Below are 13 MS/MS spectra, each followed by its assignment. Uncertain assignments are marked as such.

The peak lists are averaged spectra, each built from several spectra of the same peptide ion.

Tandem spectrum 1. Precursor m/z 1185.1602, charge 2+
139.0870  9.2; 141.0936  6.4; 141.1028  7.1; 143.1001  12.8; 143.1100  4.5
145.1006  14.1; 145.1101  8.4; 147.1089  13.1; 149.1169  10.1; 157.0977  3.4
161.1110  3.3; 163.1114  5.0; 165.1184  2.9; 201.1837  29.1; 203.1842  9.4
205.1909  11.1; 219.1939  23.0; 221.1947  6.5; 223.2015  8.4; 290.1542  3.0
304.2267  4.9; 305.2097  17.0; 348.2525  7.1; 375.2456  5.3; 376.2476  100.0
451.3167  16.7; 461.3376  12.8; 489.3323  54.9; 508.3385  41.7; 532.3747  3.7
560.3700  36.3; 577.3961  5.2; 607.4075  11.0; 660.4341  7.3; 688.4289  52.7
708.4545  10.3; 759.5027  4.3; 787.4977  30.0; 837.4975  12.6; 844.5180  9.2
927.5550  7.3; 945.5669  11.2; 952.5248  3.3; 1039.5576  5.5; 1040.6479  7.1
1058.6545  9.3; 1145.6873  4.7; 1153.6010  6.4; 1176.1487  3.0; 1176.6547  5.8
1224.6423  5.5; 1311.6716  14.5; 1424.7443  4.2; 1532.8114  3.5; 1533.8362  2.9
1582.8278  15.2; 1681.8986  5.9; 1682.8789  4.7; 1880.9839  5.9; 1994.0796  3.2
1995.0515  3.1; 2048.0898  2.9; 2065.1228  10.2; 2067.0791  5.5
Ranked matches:
#1 [iTRAQ8plex]-AIAQVGTISANSDETVGK[iTRAQ8plex] | 0.99
Fragment matches:
mz,ion
157.0977,VG internal
305.2097,intact tag
348.2525,a_1
376.2476,b_1
451.3167,y_1
461.3376,a_2
489.3323,b_2
508.3385,y_2
532.3747,a_3
560.3700,b_3
607.4075,y_3
660.4341,a_4
688.4289,b_4
708.4545,y_4
759.5027,a_5
787.4977,b_5
837.4975,y_5
844.5180,b_6
927.5550,b_7-H2O
945.5669,b_7
952.5248,y_6
1039.5576,y_7
1040.6479,b_8-H2O
1058.6545,b_8
1145.6873,b_9
1153.6010,y_8
1176.1487,precursor-H2O++
1176.6547,precursor-NH3++
1224.6423,y_9
1311.6716,y_10
1424.7443,y_11
1532.8114,b_13
1533.8362,b_13 13C
1582.8278,y_13
1681.8986,y_14
1682.8789,y_14 13C
1880.9839,y_16
1994.0796,y_17
1995.0515,y_17 13C

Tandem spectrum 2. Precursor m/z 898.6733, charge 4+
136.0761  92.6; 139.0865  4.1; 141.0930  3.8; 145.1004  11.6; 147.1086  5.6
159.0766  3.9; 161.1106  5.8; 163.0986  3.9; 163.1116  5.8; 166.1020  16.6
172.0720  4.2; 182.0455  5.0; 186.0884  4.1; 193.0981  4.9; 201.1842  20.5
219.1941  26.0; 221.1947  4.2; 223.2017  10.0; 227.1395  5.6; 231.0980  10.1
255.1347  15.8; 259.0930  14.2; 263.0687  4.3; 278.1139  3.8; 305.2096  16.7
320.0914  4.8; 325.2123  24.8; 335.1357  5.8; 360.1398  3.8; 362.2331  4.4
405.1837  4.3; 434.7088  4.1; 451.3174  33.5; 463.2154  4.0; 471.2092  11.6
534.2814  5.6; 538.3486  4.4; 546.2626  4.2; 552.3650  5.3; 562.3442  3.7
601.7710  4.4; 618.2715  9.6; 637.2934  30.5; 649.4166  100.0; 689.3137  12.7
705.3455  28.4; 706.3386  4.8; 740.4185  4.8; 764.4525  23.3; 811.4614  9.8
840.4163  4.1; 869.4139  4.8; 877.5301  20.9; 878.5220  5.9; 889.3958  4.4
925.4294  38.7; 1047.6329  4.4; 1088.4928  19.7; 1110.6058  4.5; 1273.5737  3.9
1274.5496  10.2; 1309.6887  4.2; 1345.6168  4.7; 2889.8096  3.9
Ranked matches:
#1 [iTRAQ8plex]-GGDGNYGYNAATEEYGN[Deamidated]MIDM[Oxidation]GILDPTK[iTRAQ8plex] | 0.75
#2 [iTRAQ8plex]-GGDGNYGYNAATEEYGN[Deamidated]M[Oxidation]IDMGILDPTK[iTRAQ8plex] | 0.10
Fragment matches for the first candidate:
mz,ion
136.0761,imm Y
172.0720,GN internal
186.0884,NA internal
231.0980,TE internal
259.0930,EE internal
263.0687,DM[Oxidation] internal
278.1139,NY internal
305.2096,intact tag
320.0914,DM[Oxidation]G internal
325.2123,y_3++
335.1357,GNY internal
360.1398,TEE internal
362.2331,b_1
451.3174,y_1
534.2814,b_3
552.3650,y_2
649.4166,y_3
705.3455,b_5
706.3386,b_5 13C
877.5301,y_5
878.5220,y_5 13C
925.4294,b_7
1047.6329,y_7
1088.4928,b_8
1273.5737,b_10
1309.6887,y_9

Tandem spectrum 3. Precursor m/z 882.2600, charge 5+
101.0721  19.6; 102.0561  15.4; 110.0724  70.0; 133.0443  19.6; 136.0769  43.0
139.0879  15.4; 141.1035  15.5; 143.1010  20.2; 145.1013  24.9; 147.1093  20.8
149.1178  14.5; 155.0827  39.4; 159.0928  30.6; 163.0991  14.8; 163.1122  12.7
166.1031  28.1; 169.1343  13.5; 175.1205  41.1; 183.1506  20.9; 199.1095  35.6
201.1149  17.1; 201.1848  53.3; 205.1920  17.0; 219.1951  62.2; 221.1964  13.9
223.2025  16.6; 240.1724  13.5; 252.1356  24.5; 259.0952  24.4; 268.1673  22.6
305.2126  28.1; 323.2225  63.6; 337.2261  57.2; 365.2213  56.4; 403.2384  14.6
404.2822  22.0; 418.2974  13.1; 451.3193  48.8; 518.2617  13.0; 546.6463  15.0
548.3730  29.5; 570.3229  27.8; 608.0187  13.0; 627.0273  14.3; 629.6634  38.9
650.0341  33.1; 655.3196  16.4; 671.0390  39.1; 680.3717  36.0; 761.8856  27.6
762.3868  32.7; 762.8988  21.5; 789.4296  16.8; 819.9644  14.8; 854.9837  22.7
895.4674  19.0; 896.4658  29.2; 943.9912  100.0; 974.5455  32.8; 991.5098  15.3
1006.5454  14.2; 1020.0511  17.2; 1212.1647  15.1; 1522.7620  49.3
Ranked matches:
#1 [iTRAQ8plex]-FRVTTFGESHGLALGC[Carbamidomethyl]IVDGVPPGIPLTEADLQHDLDR | 0.60
Fragment matches:
mz,ion
101.0721,imm Q
102.0561,imm E
110.0724,imm H
133.0443,imm C(cam)
175.1205,y_1
252.1356,PPG internal
268.1673,PGI internal
305.2126,intact tag
365.2213,PPGI internal
518.2617,y_4
629.6634,y_17+++
655.3196,y_5
761.8856,y_13++
762.3868,y_13++ 13C
762.8988,y_13++ 13C2
895.4674,y_16++
896.4658,y_7
943.9912,y_17++
1522.7620,y_13

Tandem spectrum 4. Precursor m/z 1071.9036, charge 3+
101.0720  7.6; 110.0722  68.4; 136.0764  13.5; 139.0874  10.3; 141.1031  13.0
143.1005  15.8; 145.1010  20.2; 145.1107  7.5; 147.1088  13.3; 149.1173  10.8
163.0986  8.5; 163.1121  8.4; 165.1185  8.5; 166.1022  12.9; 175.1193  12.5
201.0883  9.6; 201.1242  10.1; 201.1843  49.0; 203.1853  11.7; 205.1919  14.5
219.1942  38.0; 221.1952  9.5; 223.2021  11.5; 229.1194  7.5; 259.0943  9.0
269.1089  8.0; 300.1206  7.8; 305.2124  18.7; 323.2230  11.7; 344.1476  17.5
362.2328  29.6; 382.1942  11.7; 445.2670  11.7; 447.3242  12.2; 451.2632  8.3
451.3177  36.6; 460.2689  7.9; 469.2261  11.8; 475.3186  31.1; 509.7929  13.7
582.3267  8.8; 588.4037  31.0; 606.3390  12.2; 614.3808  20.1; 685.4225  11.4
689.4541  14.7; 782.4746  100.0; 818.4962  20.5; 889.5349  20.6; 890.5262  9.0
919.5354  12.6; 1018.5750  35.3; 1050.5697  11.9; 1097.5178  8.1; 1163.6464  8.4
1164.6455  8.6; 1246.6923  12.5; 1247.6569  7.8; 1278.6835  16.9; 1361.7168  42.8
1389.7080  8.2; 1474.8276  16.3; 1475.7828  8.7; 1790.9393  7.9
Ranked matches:
#1 [iTRAQ8plex]-GLLTEAELDDIFSVQN[Deamidated]LMHPAYK[iTRAQ8plex] | 0.99
Fragment matches:
mz,ion
101.0720,imm Q
110.0722,imm H
136.0764,imm Y
201.0883,EA internal
201.1242,LD-CO internal
229.1194,LD internal
269.1089,MH internal
305.2124,intact tag
344.1476,LDD internal
362.2328,b_1
382.1942,LMH internal
447.3242,a_2
451.3177,y_1
460.2689,y_5++
469.2261,HPAY internal
475.3186,b_2
582.3267,y_7++
588.4037,b_3
614.3808,y_2
685.4225,y_3
689.4541,b_4
782.4746,y_4
818.4962,b_5
889.5349,b_6
890.5262,b_6 13C
919.5354,y_5
1018.5750,b_7
1050.5697,y_6
1163.6464,y_7
1164.6455,y_7 13C
1246.6923,b_9
1278.6835,y_8
1361.7168,b_10
1389.7080,y_9-NH3
1474.8276,b_11

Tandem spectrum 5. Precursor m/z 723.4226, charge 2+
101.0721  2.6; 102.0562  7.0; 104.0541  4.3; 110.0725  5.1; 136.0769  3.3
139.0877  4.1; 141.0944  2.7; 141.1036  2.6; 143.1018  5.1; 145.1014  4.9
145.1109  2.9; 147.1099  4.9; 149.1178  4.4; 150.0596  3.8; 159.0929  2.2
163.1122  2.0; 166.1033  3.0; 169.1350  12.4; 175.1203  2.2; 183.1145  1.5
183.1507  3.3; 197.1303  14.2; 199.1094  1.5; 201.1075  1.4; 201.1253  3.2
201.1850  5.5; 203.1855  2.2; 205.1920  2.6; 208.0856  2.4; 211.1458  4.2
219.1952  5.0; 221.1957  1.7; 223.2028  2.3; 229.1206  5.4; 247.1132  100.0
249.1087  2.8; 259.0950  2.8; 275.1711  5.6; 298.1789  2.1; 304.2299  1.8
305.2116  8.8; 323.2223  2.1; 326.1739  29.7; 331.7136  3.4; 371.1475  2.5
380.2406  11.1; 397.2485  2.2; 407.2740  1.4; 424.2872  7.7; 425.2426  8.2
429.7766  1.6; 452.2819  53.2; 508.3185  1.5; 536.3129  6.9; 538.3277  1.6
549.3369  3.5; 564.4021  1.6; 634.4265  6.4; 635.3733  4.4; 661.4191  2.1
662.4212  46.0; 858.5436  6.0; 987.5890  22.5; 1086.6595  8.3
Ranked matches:
#1 [iTRAQ8plex]-FPLPVEVIPM | 0.99
Fragment matches:
mz,ion
102.0562,imm E
104.0541,imm M
150.0596,y_1
169.1350,PV-CO internal
183.1507,PL-CO internal
197.1303,PV internal
201.1253,VE-CO internal
211.1458,PL internal
229.1206,VE internal
247.1132,y_2
305.2116,intact tag
326.1739,PVE internal
407.2740,PLPV internal
424.2872,a_1
425.2426,PVEV internal
452.2819,b_1
536.3129,PLPVE internal
538.3277,PVEVI internal
549.3369,b_2
634.4265,a_3
635.3733,PLPVEV internal
662.4212,b_3
858.5436,b_5
987.5890,b_6
1086.6595,b_7

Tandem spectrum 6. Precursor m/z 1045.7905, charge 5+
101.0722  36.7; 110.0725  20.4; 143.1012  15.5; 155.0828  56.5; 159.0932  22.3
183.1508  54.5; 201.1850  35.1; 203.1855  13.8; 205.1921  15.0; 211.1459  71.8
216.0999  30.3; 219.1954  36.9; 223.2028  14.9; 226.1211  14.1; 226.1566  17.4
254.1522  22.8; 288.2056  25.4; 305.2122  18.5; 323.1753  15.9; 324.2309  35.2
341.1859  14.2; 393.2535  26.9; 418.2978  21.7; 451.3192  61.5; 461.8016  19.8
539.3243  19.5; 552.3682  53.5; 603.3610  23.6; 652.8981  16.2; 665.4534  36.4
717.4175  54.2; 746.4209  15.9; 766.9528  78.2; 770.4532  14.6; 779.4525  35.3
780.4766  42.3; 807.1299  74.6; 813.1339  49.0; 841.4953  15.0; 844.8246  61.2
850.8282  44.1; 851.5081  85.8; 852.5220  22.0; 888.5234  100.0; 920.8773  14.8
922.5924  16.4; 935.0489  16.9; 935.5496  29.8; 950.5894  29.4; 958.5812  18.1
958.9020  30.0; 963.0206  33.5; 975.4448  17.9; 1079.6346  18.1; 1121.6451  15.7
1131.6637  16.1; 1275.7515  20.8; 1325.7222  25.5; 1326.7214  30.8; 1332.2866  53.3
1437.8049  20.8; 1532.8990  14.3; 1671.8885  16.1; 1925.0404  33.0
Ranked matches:
#1 [iTRAQ8plex]-GK[iTRAQ8plex]QPGEVEVPVIGGHSGVTILPLLSQVPGVSFTEQEVADLTK[iTRAQ8plex] | 0.99
Fragment matches:
mz,ion
101.0722,imm Q
110.0725,imm H
155.0828,PG internal
183.1508,LP-CO internal
211.1459,LP internal
216.0999,SQ internal
226.1211,QP internal
254.1522,VPG internal
305.2122,intact tag
324.2309,y_3-H2O++
341.1859,PGVS internal
451.3192,y_1
461.8016,b_3++
539.3243,PLLSQ internal
552.3682,y_2
603.3610,b_6++
652.8981,b_7++
665.4534,y_3
717.4175,b_8++
746.4209,b_17+++
766.9528,b_9++
779.4525,b_18+++
780.4766,y_4
813.1339,b_19+++
850.8282,b_20+++
851.5081,y_5
852.5220,y_5 13C
888.5234,b_21+++
920.8773,b_22+++
922.5924,b_3
950.5894,y_6
958.5812,b_23+++
958.9020,b_23+++ 13C
963.0206,y_15++
1079.6346,y_7
1275.7515,b_20++
1332.2866,b_21++
1437.8049,y_10
1532.8990,b_9
1671.8885,y_12
1925.0404,y_15

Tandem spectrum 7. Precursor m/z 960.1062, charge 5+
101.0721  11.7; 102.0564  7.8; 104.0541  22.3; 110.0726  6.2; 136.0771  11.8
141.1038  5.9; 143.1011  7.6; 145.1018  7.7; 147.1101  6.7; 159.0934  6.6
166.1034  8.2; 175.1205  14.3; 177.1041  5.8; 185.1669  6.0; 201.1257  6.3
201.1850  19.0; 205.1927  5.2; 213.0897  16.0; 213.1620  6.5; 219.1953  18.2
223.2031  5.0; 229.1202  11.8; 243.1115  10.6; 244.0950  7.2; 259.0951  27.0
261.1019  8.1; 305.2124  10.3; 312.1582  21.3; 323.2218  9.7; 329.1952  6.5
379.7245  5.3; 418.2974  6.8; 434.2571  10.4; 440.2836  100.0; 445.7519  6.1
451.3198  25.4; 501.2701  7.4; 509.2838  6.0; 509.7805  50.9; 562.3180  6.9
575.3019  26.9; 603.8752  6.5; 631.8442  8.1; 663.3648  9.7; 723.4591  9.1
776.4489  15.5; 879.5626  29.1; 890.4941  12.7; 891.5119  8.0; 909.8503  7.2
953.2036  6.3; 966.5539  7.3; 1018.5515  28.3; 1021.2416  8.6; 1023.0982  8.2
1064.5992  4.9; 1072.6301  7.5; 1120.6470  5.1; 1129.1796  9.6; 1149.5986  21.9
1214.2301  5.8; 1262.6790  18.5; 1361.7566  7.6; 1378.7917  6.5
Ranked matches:
#1 [iTRAQ8plex]-EQTLNQMLVEMDGFEGNEGIIVIAATNRPDVLDPALLRPGR | 0.90
Fragment matches:
mz,ion
101.0721,imm Q
102.0564,imm E
104.0541,imm M
175.1205,y_1
185.1669,LV-CO internal
201.1257,VE-CO internal
213.0897,PD internal
213.1620,LV internal
229.1202,VE internal
243.1115,NQ internal
244.0950,NE internal
305.2124,intact tag
312.1582,PDV internal
329.1952,y_3
434.2571,b_1
440.2836,y_8++
562.3180,b_2
603.8752,y_11++
663.3648,b_3
776.4489,b_4
879.5626,y_8
890.4941,b_5
891.5119,b_5 13C
909.8503,y_26+++
966.5539,y_18++
1018.5515,b_6
1023.0982,y_19++
1072.6301,y_20++
1120.6470,y_21-NH3++
1129.1796,y_21++
1149.5986,b_7
1214.2301,y_23++
1262.6790,b_8
1361.7566,b_9

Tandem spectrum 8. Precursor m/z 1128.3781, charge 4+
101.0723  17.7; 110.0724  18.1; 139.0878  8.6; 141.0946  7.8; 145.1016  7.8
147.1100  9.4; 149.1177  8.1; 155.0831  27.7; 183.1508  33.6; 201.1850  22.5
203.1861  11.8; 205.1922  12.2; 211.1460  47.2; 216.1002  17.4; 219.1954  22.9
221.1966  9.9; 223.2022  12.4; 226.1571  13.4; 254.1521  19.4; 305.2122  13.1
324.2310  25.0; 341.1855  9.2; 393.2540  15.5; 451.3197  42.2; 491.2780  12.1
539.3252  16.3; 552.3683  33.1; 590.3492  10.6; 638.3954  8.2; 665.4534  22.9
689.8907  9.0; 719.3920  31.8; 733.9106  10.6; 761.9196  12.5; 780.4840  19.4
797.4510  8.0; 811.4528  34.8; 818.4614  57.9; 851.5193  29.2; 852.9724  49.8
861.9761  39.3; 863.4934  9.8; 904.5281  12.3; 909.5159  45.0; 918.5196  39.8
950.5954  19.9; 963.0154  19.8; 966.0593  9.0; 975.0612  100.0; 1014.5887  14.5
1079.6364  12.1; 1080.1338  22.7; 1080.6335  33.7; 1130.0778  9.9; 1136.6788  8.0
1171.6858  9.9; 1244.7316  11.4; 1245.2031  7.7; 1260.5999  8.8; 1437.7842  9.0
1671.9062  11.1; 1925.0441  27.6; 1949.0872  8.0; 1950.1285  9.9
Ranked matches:
#1 [iTRAQ8plex]-GEVEVPVIGGHSGVTILPLLSQVPGVSFTEQEVADLTK[iTRAQ8plex] | 0.99
Fragment matches:
mz,ion
101.0723,imm Q
110.0724,imm H
155.0831,PG internal
183.1508,LP-CO internal
211.1460,LP internal
216.1002,SQ internal
254.1521,VPG internal
305.2122,intact tag
324.2310,y_3-H2O++
341.1855,PGVS internal
451.3197,y_1
491.2780,b_2
539.3252,PLLSQ internal
552.3683,y_2
590.3492,b_3
638.3954,PLLSQV internal
665.4534,y_3
689.8907,b_11++
719.3920,b_4
761.9196,b_13++
780.4840,y_4
811.4528,b_14++
818.4614,b_5
851.5193,y_5
852.9724,b_15-H2O++
861.9761,b_15++
909.5159,b_16-H2O++
918.5196,b_16++
950.5954,y_6
963.0154,y_15++
966.0593,b_17-H2O++
975.0612,b_17++
1014.5887,b_7
1079.6364,y_7
1080.1338,b_19++
1080.6335,b_19++ 13C
1136.6788,b_20++
1437.7842,y_10
1671.9062,y_12
1925.0441,y_15
1949.0872,b_17

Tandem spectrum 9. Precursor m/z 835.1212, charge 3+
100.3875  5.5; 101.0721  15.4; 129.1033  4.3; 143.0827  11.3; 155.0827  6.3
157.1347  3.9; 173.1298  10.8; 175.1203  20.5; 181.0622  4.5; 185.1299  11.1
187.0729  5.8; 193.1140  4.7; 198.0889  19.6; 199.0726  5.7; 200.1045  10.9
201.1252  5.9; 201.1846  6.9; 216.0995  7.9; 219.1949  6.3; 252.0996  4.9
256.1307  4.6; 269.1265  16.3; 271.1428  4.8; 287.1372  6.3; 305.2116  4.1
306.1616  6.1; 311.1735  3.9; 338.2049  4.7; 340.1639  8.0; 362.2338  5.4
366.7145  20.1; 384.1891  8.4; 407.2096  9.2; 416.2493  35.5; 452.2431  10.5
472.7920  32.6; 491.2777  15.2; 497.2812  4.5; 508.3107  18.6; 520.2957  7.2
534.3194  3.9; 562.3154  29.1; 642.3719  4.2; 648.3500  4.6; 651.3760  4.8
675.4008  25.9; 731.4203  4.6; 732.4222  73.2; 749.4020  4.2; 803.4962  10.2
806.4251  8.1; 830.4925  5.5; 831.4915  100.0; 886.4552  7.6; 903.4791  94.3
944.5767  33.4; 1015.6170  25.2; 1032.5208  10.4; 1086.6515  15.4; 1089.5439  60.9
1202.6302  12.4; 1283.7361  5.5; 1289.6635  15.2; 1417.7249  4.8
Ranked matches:
#1 [iTRAQ8plex]-GEAIGVIAAQSIGEPGTQLTMR | 0.99
Fragment matches:
mz,ion
101.0721,imm Q
143.0827,AA internal
155.0827,PG internal
157.1347,AI-CO internal
173.1298,SI-CO internal
175.1203,y_1
185.1299,AI internal
187.0729,GE internal
198.0889,QS-H2O internal
200.1045,AQ internal
201.1252,SI internal
216.0995,QS internal
256.1307,PGT internal
269.1265,AQS-H2O internal
271.1428,AAQ internal
287.1372,AQS internal
305.2116,intact tag
306.1616,y_2
362.2338,b_1
384.1891,PGTQ internal
407.2096,y_3
452.2431,y_8++
491.2777,b_2
497.2812,PGTQL internal
520.2957,y_4
534.3194,a_3
562.3154,b_3
648.3500,y_5
675.4008,b_4
732.4222,b_5
749.4020,y_6
803.4962,a_6
806.4251,y_7
831.4915,b_6
903.4791,y_8
944.5767,b_7
1015.6170,b_8
1032.5208,y_9
1086.6515,b_9
1089.5439,y_10
1202.6302,y_11
1283.7361,b_11-H2O
1289.6635,y_12
1417.7249,y_13

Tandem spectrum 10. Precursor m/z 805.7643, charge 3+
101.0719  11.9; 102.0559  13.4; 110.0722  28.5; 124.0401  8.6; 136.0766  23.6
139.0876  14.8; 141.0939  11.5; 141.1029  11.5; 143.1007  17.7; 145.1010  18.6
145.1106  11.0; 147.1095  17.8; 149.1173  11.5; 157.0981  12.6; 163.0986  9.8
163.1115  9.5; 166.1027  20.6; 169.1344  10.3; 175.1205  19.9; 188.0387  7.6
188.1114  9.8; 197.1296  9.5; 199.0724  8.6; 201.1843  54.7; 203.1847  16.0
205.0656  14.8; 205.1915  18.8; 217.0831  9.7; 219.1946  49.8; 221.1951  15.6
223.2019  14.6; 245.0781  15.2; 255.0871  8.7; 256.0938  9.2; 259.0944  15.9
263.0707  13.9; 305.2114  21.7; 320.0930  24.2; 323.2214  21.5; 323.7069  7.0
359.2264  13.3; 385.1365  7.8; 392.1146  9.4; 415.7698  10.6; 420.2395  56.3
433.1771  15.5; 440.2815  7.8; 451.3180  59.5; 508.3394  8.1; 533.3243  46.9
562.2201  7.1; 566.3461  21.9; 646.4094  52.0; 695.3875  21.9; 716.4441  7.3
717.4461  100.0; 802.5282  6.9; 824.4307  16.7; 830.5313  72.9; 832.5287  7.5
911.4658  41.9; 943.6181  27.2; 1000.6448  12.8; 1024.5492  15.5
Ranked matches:
#1 [iTRAQ8plex]-DIIAILGM[Oxidation]DELSEEDK[iTRAQ8plex] | 0.99
Fragment matches:
mz,ion
102.0559,imm E
199.0724,SE-H2O internal
205.0656,GM[Oxidation] internal
217.0831,SE internal
245.0781,DE internal
259.0944,EE internal
263.0707,M[Oxidation]D internal
305.2114,intact tag
320.0930,GM[Oxidation]D internal
392.1146,M[Oxidation]DE internal
420.2395,b_1
433.1771,LGM[Oxidation]D internal
451.3180,y_1
533.3243,b_2
566.3461,y_2
646.4094,b_3
695.3875,y_3
717.4461,b_4
802.5282,a_5
824.4307,y_4
830.5313,b_5
911.4658,y_5
943.6181,b_6
1000.6448,b_7
1024.5492,y_6

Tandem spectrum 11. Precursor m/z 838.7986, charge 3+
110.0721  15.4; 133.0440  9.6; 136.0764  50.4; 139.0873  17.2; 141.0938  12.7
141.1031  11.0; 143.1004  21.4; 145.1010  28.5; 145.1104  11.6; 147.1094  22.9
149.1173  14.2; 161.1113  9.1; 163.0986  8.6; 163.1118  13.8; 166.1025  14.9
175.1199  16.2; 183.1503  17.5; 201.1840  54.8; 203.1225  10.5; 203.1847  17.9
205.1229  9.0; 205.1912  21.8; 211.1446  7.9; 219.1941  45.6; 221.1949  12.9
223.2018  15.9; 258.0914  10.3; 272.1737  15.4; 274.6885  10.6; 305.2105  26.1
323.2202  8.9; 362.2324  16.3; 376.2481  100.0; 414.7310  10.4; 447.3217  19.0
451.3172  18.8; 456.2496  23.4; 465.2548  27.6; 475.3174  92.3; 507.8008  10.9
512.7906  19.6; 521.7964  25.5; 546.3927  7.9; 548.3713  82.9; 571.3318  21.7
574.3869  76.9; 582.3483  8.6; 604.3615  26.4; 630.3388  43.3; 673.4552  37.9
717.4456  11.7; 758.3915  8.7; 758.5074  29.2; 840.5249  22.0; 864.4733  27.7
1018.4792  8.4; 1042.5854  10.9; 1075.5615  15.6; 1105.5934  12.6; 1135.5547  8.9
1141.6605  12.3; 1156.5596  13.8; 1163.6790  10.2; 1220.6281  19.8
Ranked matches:
#1 [iTRAQ8plex]-GLEIGADDYITK[iTRAQ8plex]PFNPR | 0.99
Fragment matches:
mz,ion
136.0764,imm Y
175.1199,y_1
272.1737,y_2
305.2105,intact tag
362.2324,b_1
447.3217,a_2
475.3174,b_2
582.3483,y_7++
604.3615,b_3
630.3388,y_5
717.4456,b_4
1075.5615,b_8
1163.6790,y_7
1220.6281,b_9-H2O

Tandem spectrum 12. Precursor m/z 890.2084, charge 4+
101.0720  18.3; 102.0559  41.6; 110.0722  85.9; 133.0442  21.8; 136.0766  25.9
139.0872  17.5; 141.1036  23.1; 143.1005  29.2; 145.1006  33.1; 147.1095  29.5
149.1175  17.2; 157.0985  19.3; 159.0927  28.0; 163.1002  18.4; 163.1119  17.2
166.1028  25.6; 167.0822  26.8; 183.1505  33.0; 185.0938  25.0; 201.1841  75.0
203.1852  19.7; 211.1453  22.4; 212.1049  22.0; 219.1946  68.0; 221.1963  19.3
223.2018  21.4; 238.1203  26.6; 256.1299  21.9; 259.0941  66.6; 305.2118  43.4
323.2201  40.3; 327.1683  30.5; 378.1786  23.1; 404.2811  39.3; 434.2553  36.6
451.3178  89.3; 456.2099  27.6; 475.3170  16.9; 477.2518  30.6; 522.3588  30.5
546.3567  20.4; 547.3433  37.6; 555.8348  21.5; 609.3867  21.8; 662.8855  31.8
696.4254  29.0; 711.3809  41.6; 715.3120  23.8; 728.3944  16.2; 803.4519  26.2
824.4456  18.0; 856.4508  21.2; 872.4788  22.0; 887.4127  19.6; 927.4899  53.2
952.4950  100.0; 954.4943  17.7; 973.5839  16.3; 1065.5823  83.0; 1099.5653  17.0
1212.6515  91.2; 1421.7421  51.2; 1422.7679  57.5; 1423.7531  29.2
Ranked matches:
#1 [iTRAQ8plex]-EIFEELFPLPSAAEC[Carbamidomethyl]VPGGPSVAC[Carbamidomethyl]SSAK[iTRAQ8plex] | 0.90
Fragment matches:
mz,ion
102.0559,imm E
133.0442,imm C(cam)
212.1049,PGG internal
238.1203,PSA-H2O internal
256.1299,PSA internal
305.2118,intact tag
327.1683,PSAA internal
434.2553,b_1
451.3178,y_1
456.2099,PSAAE internal
522.3588,y_2
547.3433,b_2
609.3867,y_3
696.4254,y_4
711.3809,y_12++
856.4508,y_5
927.4899,y_6
952.4950,b_5
1065.5823,b_6
1212.6515,b_7
1421.7421,y_12
1422.7679,b_9
1423.7531,b_9 13C

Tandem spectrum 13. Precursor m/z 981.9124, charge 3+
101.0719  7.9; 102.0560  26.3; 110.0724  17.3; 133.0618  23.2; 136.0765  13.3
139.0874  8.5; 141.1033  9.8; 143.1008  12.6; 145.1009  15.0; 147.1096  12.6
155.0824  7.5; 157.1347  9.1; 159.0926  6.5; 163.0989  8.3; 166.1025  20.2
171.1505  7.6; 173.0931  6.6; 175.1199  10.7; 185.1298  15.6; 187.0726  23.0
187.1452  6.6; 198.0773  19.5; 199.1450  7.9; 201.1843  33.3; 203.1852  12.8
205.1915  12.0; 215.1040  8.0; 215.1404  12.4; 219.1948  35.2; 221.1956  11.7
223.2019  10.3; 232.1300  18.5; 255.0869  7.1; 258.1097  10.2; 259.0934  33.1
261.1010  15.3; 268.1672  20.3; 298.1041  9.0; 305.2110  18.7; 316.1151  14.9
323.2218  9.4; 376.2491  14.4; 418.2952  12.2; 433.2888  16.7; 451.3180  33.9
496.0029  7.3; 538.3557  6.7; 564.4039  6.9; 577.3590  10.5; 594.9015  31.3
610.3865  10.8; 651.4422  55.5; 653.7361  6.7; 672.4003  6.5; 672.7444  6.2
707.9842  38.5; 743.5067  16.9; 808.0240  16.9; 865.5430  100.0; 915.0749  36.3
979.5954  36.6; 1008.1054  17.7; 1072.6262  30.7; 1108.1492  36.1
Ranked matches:
#1 [iTRAQ8plex]-AGK[iTRAQ8plex]PLLIIAEDVEGEALATLVVN | 0.99
Fragment matches:
mz,ion
102.0560,imm E
133.0618,y_1
145.1009,AT-CO internal
155.0824,AT-H2O internal
157.1347,IA-CO internal
171.1505,VV-CO internal
173.0931,AT internal
185.1298,IA internal
187.0726,EG internal
187.1452,TL-CO internal
199.1450,VV internal
215.1040,y_2-NH3
215.1404,TL internal
232.1300,y_2
258.1097,GEA internal
298.1041,AED-H2O internal
305.2110,intact tag
316.1151,AED internal
376.2491,b_1
433.2888,b_3++
538.3557,b_5++
594.9015,b_6++
651.4422,b_7++
707.9842,b_8++
743.5067,b_9++
808.0240,b_10++
915.0749,b_12++
979.5954,b_13++
1008.1054,b_14++
1072.6262,b_15++
1108.1492,b_16++

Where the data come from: Organism: Escherichia coli. For these spectra the fragmentation method was HCD.